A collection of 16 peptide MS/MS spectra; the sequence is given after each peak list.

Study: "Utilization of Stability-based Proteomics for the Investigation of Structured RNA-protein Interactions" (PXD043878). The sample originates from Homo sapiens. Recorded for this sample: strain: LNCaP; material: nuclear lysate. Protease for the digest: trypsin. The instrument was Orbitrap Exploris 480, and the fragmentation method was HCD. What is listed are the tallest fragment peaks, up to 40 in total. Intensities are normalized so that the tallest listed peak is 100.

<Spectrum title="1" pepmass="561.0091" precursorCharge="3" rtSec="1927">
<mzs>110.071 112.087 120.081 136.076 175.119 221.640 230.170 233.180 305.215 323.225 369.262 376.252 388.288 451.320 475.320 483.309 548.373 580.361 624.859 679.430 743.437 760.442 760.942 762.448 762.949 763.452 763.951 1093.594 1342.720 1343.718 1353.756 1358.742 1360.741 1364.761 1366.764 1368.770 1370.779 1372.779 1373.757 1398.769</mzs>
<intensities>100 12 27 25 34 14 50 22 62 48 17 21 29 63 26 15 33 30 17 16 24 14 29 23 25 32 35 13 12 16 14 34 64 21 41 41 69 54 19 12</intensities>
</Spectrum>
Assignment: (tmtpro)-AVERLEVEK(tmtpro), 90%
Monoisotopic mass: 1680.0067 Da
Explained intensity: 20%
Annotated peaks:
m/z 112.09: imm. R-17
m/z 305.22: cleaved tag
m/z 376.25: b1
m/z 451.32: y1
m/z 475.32: b2
m/z 580.36: y2
m/z 679.43: y3
m/z 743.44: b4-17

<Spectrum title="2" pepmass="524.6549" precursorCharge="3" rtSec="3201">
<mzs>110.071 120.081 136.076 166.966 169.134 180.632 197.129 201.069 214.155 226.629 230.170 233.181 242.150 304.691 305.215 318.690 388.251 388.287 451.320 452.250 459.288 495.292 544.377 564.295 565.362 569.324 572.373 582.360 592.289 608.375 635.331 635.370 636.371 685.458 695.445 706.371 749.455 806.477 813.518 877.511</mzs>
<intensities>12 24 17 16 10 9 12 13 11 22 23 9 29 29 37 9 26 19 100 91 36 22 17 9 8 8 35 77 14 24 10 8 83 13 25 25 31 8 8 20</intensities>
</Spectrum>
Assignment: (tmtpro)-M(ox)AILQIMK(tmtpro), 99%
Monoisotopic mass: 1570.9436 Da
Explained intensity: 65%
Annotated peaks:
m/z 214.16: int LQ-28
m/z 242.15: int LQ
m/z 305.22: cleaved tag
m/z 451.32: y1
m/z 452.25: b1
m/z 459.29: b2-64
m/z 495.29: a2
m/z 572.37: b3-64
m/z 582.36: y2
m/z 608.38: a3
m/z 636.37: b3
m/z 685.46: b4-64
m/z 695.45: y3
m/z 749.46: b4
m/z 806.48: y4-17
m/z 813.52: b5-64
m/z 877.51: b5

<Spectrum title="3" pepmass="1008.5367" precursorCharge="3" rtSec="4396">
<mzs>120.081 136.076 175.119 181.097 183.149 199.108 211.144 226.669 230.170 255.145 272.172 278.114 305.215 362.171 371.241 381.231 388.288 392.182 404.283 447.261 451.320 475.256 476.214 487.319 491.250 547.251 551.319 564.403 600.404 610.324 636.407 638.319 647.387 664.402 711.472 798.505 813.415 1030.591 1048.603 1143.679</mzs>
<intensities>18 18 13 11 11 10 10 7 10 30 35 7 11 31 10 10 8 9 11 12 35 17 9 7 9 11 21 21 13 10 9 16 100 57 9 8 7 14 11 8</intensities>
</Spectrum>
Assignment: (tmtpro)-VM(ox)IPLSSIPTYNAAMDSNSFLK(tmtpro), 90%
Monoisotopic mass: 3022.6005 Da
Explained intensity: 50%
Annotated peaks:
m/z 120.08: imm. F
m/z 136.08: imm. Y
m/z 305.22: cleaved tag
m/z 362.17: int PTY
m/z 404.28: b1
m/z 451.32: y1
m/z 475.26: int IPTY
m/z 476.21: int PTYN
m/z 487.32: b2-64
m/z 547.25: int PTYNA
m/z 551.32: b2
m/z 564.40: y2
m/z 600.40: b3-64
m/z 636.41: a3
m/z 664.40: b3
m/z 711.47: y3
m/z 798.51: y4
m/z 1030.59: b7-18
m/z 1048.60: b7
m/z 1143.68: b8-18

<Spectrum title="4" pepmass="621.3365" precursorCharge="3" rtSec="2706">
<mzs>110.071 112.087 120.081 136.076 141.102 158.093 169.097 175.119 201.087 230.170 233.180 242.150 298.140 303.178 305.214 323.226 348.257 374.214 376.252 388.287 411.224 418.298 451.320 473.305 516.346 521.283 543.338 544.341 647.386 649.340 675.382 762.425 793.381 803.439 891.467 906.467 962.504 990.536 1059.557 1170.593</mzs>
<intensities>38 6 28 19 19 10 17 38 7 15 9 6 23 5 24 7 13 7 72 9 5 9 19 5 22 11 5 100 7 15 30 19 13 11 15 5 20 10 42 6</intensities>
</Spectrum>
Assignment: (tmtpro)-APAMQPAEIQFAQR, 99%
Monoisotopic mass: 1860.9841 Da
Explained intensity: 79%
Annotated peaks:
m/z 112.09: imm. R-17
m/z 120.08: imm. F
m/z 141.10: int PA-28
m/z 158.09: y1-17
m/z 169.10: int PA
m/z 175.12: y1
m/z 201.09: int AE
m/z 242.15: int IQ
m/z 298.14: int PAE
m/z 303.18: y2
m/z 305.21: cleaved tag
m/z 348.26: a1
m/z 374.21: y3
m/z 376.25: b1
m/z 411.22: int PAEI
m/z 473.31: b2
m/z 516.35: a3
m/z 521.28: y4
m/z 544.34: b3
m/z 647.39: a4
m/z 649.34: y5
m/z 675.38: b4
m/z 762.43: y6
m/z 803.44: b5
m/z 891.47: y7
m/z 962.50: y8
m/z 1059.56: y9
m/z 1170.59: y10-17

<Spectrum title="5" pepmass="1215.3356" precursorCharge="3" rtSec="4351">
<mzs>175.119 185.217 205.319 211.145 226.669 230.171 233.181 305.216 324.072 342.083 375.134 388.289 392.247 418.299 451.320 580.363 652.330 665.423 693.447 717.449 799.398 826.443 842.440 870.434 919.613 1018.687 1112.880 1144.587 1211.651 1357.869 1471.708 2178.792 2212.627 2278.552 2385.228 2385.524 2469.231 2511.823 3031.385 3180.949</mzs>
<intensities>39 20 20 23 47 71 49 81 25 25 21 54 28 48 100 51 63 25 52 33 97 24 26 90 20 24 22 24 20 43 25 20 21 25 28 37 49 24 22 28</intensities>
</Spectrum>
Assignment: (tmtpro)-SMEFAPSEGAGTQDAAK(tmtpro)PLEVLLLEK(tmtpro), 90%
Monoisotopic mass: 3643.0000 Da
Explained intensity: 45%
Annotated peaks:
m/z 305.22: cleaved tag
m/z 392.25: b1
m/z 451.32: y1
m/z 580.36: y2
m/z 652.33: b3
m/z 665.42: int PLEVLL
m/z 693.45: y3
m/z 799.40: b4
m/z 842.44: a5
m/z 870.43: b5
m/z 919.61: y5
m/z 1018.69: y6
m/z 1357.87: y9

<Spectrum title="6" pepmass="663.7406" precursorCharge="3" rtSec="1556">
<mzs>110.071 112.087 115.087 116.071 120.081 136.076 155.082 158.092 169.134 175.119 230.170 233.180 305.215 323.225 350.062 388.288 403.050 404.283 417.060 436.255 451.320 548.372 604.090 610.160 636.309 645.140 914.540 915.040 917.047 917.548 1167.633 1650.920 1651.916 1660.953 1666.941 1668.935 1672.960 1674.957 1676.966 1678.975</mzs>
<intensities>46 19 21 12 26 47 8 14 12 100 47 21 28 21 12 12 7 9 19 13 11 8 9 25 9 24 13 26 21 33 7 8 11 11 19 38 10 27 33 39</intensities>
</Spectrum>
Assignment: (tmtpro)-MSLAQK(tmtpro)K(tmtpro)DR, 90%
Monoisotopic mass: 1988.2023 Da
Explained intensity: 20%
Annotated peaks:
m/z 112.09: imm. R-17
m/z 158.09: y1-17
m/z 175.12: y1
m/z 305.22: cleaved tag
m/z 436.26: b1

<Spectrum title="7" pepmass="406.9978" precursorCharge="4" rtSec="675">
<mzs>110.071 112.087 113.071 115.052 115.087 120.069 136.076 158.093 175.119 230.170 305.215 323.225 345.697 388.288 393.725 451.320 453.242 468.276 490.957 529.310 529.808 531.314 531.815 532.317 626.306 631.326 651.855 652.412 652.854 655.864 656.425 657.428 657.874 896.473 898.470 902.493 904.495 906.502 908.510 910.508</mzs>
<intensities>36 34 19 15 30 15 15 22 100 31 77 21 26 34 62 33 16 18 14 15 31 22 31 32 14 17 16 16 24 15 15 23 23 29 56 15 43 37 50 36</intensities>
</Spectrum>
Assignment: (tmtpro)-GRGDASGLK(tmtpro)R, 90%
Monoisotopic mass: 1623.9666 Da
Explained intensity: 23%
Annotated peaks:
m/z 112.09: imm. R-17
m/z 158.09: y1-17
m/z 175.12: y1
m/z 305.22: cleaved tag
m/z 345.70: b4(2+)
m/z 453.24: b7(2+)

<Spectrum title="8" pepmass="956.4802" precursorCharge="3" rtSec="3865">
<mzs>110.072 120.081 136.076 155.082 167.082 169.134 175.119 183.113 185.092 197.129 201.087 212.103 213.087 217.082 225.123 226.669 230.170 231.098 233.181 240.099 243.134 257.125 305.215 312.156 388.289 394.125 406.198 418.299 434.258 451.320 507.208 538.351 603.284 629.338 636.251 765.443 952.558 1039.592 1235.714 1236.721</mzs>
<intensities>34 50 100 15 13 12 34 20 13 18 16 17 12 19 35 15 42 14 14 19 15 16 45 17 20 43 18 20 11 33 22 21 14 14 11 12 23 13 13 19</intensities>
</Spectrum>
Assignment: (ac)-SLYDDLGVETSDSK(tmtpro)TEGWSK(tmtpro), 90%
Monoisotopic mass: 2866.4369 Da
Explained intensity: 38%
Annotated peaks:
m/z 136.08: imm. Y
m/z 225.12: b2-18
m/z 243.13: b2
m/z 305.22: cleaved tag
m/z 394.13: int YDD
m/z 406.20: b3
m/z 451.32: y1
m/z 507.21: int LYDD
m/z 538.35: y2
m/z 636.25: b5

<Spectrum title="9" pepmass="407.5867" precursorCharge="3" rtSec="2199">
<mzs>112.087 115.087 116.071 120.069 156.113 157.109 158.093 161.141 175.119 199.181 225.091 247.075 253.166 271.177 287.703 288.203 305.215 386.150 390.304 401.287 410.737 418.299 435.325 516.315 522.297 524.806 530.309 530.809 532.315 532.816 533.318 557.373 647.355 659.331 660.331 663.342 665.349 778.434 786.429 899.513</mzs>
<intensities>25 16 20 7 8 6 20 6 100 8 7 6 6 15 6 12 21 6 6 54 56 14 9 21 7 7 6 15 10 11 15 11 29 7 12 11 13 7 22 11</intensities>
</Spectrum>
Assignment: (tmtpro)-LRMDLIR, 99%
Monoisotopic mass: 1219.7396 Da
Explained intensity: 65%
Annotated peaks:
m/z 112.09: imm. R-17
m/z 157.11: y1-18
m/z 158.09: y1-17
m/z 175.12: y1
m/z 247.08: int MD
m/z 271.18: y2-17
m/z 287.70: b2(2+)
m/z 288.20: y2
m/z 305.22: cleaved tag
m/z 390.30: a1
m/z 401.29: y3
m/z 410.74: b4(2+)
m/z 418.30: b1
m/z 516.32: y4
m/z 557.37: b2-17
m/z 647.36: y5
m/z 786.43: y6-17

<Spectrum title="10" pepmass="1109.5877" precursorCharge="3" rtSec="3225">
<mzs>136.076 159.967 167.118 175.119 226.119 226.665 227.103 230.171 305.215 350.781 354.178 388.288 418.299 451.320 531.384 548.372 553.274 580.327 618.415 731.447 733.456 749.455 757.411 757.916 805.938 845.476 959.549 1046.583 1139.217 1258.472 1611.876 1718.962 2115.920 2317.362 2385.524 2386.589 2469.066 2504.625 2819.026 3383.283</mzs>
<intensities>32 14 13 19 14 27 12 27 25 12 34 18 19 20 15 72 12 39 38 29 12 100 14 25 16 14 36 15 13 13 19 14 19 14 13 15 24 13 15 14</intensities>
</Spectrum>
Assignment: (tmtpro)-LLSMPGAQGAAAAGSEPPPATTSPEGQPK(tmtpro), 90%
Monoisotopic mass: 3325.7473 Da
Explained intensity: 53%
Annotated peaks:
m/z 226.12: int QP
m/z 227.10: int EP
m/z 305.22: cleaved tag
m/z 354.18: int PGAQ
m/z 418.30: b1
m/z 451.32: y1
m/z 531.38: b2
m/z 548.37: y2
m/z 618.42: b3
m/z 731.45: b4-18
m/z 733.46: y4
m/z 749.46: b4
m/z 757.41: y12(2+)
m/z 805.94: y13(2+)
m/z 845.48: y5-17
m/z 959.55: y6
m/z 1046.58: y7

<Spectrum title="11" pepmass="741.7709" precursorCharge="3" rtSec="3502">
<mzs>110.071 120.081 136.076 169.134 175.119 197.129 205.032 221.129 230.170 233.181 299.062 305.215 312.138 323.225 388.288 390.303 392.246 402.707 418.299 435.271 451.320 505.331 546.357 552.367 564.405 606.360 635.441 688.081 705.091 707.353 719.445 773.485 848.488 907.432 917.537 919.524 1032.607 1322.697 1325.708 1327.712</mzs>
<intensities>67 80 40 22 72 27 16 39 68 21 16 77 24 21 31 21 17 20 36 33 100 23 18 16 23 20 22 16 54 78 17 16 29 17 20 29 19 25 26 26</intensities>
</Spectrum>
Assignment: (tmtpro)-QLLNSGVSMPVIQTK(tmtpro), 85%
Monoisotopic mass: 2222.2954 Da
Explained intensity: 18%
Annotated peaks:
m/z 305.22: cleaved tag
m/z 451.32: y1
m/z 546.36: b2
m/z 552.37: y2
m/z 773.49: b4
m/z 917.54: b6

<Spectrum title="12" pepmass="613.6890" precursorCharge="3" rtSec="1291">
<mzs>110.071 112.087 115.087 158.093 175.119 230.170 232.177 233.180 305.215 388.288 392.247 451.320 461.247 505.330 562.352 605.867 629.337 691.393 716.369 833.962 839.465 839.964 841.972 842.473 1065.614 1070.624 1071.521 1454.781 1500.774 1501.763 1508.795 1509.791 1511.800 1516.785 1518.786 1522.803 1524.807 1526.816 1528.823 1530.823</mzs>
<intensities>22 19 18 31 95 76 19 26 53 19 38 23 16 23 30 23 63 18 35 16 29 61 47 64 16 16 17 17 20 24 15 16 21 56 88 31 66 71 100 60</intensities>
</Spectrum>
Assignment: (tmtpro)-SLGEK(tmtpro)SPAASGAR, 99%
Monoisotopic mass: 1838.0507 Da
Explained intensity: 30%
Annotated peaks:
m/z 112.09: imm. R-17
m/z 158.09: y1-17
m/z 175.12: y1
m/z 305.22: cleaved tag
m/z 392.25: b1
m/z 461.25: y5
m/z 505.33: b2
m/z 562.35: b3
m/z 605.87: b6(2+)
m/z 629.34: y7
m/z 691.39: b4
m/z 716.37: y8

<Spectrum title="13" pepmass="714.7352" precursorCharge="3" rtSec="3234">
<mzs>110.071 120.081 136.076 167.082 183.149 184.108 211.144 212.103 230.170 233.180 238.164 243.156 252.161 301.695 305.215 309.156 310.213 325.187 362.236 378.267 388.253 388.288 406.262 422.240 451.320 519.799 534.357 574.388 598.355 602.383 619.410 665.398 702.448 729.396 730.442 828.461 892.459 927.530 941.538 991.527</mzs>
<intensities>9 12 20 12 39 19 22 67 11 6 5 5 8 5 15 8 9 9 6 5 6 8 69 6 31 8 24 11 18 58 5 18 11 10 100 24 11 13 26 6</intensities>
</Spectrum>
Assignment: (tmtpro)-TPVQPNPIVYMM(ox)K(tmtpro), 98%
Monoisotopic mass: 2141.1874 Da
Explained intensity: 86%
Annotated peaks:
m/z 136.08: imm. Y
m/z 183.15: int PI-28
m/z 184.11: int PN-28
m/z 211.14: int PI
m/z 212.10: int PN
m/z 305.22: cleaved tag
m/z 309.16: int PNP
m/z 310.21: int PIV
m/z 325.19: int PVQ
m/z 378.27: a1
m/z 406.26: b1
m/z 422.24: int PVQP
m/z 451.32: y1
m/z 534.36: y2-64
m/z 574.39: a3
m/z 598.36: y2
m/z 602.38: b3
m/z 665.40: y3-64
m/z 702.45: a4
m/z 729.40: y3
m/z 730.44: b4
m/z 828.46: y4-64
m/z 892.46: y4
m/z 927.53: y5-64
m/z 941.54: b6
m/z 991.53: y5

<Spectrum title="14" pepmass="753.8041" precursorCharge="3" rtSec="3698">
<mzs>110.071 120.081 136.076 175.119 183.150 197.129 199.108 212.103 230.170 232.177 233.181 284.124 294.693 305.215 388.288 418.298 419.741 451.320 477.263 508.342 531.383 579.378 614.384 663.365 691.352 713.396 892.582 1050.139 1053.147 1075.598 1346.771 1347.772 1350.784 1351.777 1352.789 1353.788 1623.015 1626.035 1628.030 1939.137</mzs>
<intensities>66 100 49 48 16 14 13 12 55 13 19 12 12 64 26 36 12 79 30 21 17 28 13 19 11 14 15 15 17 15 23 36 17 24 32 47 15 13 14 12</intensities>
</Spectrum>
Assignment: (tmtpro)-GDSVIVVLRNPLIAGK(tmtpro), 90%
Monoisotopic mass: 2258.3971 Da
Explained intensity: 22%
Annotated peaks:
m/z 305.22: cleaved tag
m/z 451.32: y1
m/z 477.26: b2
m/z 508.34: y2
m/z 579.38: y3
m/z 663.37: b4

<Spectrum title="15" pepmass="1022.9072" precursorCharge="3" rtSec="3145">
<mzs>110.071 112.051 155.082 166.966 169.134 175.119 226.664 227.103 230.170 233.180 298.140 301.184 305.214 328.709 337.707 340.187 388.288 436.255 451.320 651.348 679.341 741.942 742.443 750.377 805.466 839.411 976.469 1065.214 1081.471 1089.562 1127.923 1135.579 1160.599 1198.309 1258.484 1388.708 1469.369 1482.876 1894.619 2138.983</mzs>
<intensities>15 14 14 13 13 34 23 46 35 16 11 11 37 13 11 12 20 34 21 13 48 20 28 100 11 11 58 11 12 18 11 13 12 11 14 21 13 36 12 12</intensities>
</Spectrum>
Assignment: (tmtpro)-MGGEAPELALDPVPQDASTK(tmtpro)K(tmtpro), 90%
Monoisotopic mass: 3065.6889 Da
Explained intensity: 59%
Annotated peaks:
m/z 227.10: int PE
m/z 298.14: int EAP
m/z 305.21: cleaved tag
m/z 340.19: int PEL
m/z 436.26: b1
m/z 451.32: y1
m/z 651.35: a4
m/z 679.34: b4
m/z 741.94: y8(2+)
m/z 742.44: y8(2+) isotope
m/z 750.38: b5
m/z 976.47: b7
m/z 1089.56: b8
m/z 1160.60: b9
m/z 1388.71: b11
m/z 1482.88: y8

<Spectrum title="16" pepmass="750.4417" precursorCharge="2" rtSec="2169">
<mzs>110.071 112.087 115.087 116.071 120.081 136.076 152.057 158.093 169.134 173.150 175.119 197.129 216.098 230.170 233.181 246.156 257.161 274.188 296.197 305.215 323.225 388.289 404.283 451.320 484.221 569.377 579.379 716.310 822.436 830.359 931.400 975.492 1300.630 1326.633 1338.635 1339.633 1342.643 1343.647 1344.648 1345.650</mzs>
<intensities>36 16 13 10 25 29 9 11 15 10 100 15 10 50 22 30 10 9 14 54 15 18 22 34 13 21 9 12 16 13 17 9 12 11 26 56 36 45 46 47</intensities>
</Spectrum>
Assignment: (tmtpro)-VSMEAVQK(tmtpro), 90%
Monoisotopic mass: 1498.8674 Da
Explained intensity: 14%
Annotated peaks:
m/z 305.22: cleaved tag
m/z 404.28: b1
m/z 451.32: y1
m/z 579.38: y2
m/z 822.44: b5